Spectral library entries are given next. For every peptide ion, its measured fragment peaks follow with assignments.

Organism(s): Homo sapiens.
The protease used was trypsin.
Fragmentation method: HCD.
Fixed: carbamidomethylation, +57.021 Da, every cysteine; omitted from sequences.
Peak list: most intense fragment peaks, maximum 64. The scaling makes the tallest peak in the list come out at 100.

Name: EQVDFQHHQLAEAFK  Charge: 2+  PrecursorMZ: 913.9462
120.081 41 F immonium
129.066 44
129.102 58 y1-H2O
130.086 39 y1-NH3
147.076 14
147.113 69 y1
175.119 20
185.128 12 internal-LA
201.087 19 internal-AE
212.103 16
240.098 100 b2-H2O
241.081 17 b2-NH3
242.150 12 internal-QL
258.109 92 b2
266.125 16 internal-QH
272.124 18 internal-AEA
275.125 15 internal-HH
276.170 13 y2-H2O
294.181 90 y2
311.171 15
339.165 28 b3-H2O
357.177 14 b3
365.218 85 y3
403.182 23 internal-QHH
454.192 40 b4-H2O
494.261 47 y4
516.266 16 internal-HHQL
540.781 13 y9++
565.298 44 y5
566.251 19 b9-H2O++
575.257 16 b9++
579.286 19
587.304 15
608.794 13
619.270 13 b5
622.795 21 b10-H2O++
631.795 13 b10++
650.322 14
658.308 12 b11-H2O++
667.314 15 b11++
678.385 22 y6
716.345 19
722.831 16 b12-H2O++
723.330 16 b12-NH3++
789.410 13 y7-NH3
806.438 27 y7
866.373 15 b7-H2O
884.385 19 b7
892.396 16
904.934 13 parent-H2O++
943.500 62 y8
977.447 14
991.471 12
1003.439 22 b8-H2O
1021.451 24 b8
1080.562 29 y9
1131.488 17 b9-H2O
1149.497 16 b9
1262.571 12 b10
1355.671 16 y11
1462.670 20 b12
1463.655 14
1470.698 20 y12
1569.754 12
Reliability: confident, 99%

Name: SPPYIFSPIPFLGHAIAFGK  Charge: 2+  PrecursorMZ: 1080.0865
129.103 12 y1-H2O
136.076 15 Y immonium
147.113 5 y1
157.097 68 a2
175.119 5
185.092 46 b2
204.134 14 y2
233.128 25 internal-PY-CO
261.123 39 internal-PY
264.134 19 b3-H2O
282.144 40 b3
351.204 13 y3
358.174 22 internal-PPY
374.209 19 internal-PYI
417.211 32 a4
422.239 38 y4
427.200 15 b4-H2O
443.267 15
445.205 71 b4
471.260 25 internal-PPYI
530.297 26 a5
535.324 15 y5
540.278 28 b5-H2O
558.291 73 b5
606.364 14 y6
618.335 14
623.331 19 internal-PFLGHA
677.363 12 a6
687.349 26 b6-H2O
705.357 50 b6
736.415 21
743.425 15 y7
762.434 5
774.381 14 b7-H2O
792.389 23 b7
793.404 12
800.434 26 y8
807.453 11
833.455 9
913.534 11 y9
946.555 12
954.533 6
988.550 5
1002.531 16 b9
1017.598 6
1036.577 20 y19++
1037.070 29 y19++ isotope
1139.637 6
1157.640 88 y11
1164.671 6
1180.640 12
1251.695 6
1252.692 13
1367.783 100 y13
1369.807 25
1400.755 6
1454.812 57 y14
1601.880 64 y15
1602.887 69 y15 isotope
1603.922 13
1625.879 6
1714.984 17 y16
1878.029 11 y17
1975.095 25 y18
Reliability: confident, 99%